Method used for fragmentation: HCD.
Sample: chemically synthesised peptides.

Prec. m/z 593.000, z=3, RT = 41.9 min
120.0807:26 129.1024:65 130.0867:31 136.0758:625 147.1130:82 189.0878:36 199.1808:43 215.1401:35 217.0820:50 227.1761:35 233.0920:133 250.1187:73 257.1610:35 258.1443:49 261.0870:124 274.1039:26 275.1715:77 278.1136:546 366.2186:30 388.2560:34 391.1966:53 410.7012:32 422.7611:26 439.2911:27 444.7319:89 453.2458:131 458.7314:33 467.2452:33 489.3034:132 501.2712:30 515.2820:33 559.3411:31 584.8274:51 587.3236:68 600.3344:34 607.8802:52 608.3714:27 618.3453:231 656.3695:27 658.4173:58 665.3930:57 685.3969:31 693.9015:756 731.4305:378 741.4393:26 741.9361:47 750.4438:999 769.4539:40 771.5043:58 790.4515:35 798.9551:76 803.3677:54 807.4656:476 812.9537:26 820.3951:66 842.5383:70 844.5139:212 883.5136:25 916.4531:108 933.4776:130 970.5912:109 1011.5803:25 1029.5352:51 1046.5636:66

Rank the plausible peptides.
YNLGDRTIILETLQK
Confidence: 0.99

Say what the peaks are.
129.1024 y1-H2O, 130.0867 y1-NH3, 136.0758 imm(Y), 147.1130 y1, 199.1808 int. II-CO, 215.1401 int. TI, 227.1761 int. II, 250.1187 a2, 257.1610 y2-H2O, 258.1443 y2-NH3, 261.0870 b2-NH3, 275.1715 y2, 278.1136 b2, 366.2186 y6++, 388.2560 y3, 391.1966 b3, 410.7012 b7++, 422.7611 y7++, 458.7314 b8-NH3++, 467.2452 b8++, 489.3034 y4, 587.3236 prec-NH3+++, 600.3344 y5-H2O, 607.8802 y10++, 618.3453 y5, 665.3930 y11++, 693.9015 y12++, 731.4305 y6, 741.4393 y13-H2O++, 741.9361 y13-NH3++, 750.4438 y13++, 798.9551 y14-NH3++, 803.3677 b7-NH3, 807.4656 y14++, 820.3951 b7, 844.5139 y7, 916.4531 b8-NH3, 933.4776 b8, 1029.5352 b9-NH3, 1046.5636 b9